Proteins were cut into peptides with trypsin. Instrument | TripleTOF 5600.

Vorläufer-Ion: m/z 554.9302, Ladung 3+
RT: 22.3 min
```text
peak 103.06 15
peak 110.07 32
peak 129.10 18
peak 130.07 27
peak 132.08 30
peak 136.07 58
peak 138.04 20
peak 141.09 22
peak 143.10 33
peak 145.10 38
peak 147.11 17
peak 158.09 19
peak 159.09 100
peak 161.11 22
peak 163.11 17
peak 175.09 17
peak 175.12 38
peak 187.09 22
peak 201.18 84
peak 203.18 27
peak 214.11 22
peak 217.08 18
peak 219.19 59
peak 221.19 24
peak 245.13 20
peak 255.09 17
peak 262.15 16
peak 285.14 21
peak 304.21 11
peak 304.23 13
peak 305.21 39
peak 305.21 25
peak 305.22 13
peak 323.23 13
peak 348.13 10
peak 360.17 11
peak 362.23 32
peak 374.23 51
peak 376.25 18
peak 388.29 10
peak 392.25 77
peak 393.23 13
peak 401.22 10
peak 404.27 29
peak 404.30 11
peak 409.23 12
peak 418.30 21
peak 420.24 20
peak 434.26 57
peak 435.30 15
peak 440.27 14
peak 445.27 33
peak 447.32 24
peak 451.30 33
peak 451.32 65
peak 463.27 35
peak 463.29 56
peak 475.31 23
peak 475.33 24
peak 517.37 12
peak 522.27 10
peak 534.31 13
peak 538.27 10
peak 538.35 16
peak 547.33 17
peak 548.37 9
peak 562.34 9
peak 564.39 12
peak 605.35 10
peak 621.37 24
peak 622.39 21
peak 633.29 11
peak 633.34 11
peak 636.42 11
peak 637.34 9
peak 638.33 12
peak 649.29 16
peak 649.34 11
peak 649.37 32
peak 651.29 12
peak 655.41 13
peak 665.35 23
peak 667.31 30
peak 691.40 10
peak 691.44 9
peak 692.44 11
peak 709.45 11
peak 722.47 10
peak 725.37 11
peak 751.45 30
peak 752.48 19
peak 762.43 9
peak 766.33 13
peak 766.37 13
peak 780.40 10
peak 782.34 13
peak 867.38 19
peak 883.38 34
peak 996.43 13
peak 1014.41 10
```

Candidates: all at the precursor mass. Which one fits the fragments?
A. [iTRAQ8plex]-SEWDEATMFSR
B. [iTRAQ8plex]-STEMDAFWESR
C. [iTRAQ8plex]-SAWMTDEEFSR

C, [iTRAQ8plex]-SAWMTDEEFSR. Tally of matched b and y ions: 3 for A, 3 for B and 11 for C.

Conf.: 0.99
Peak identities:
159.09 immonium W
392.25 b1
463.29 b2
175.12 y1
883.38 y7
445.27 b2-H2O
649.37 b3
667.31 y5
621.37 a3
245.13 y2-NH3
158.09 y1-NH3
649.29 y5-H2O
262.15 y2
996.43 y8-H2O
782.34 y6
538.27 y4
1014.41 y8
780.40 b4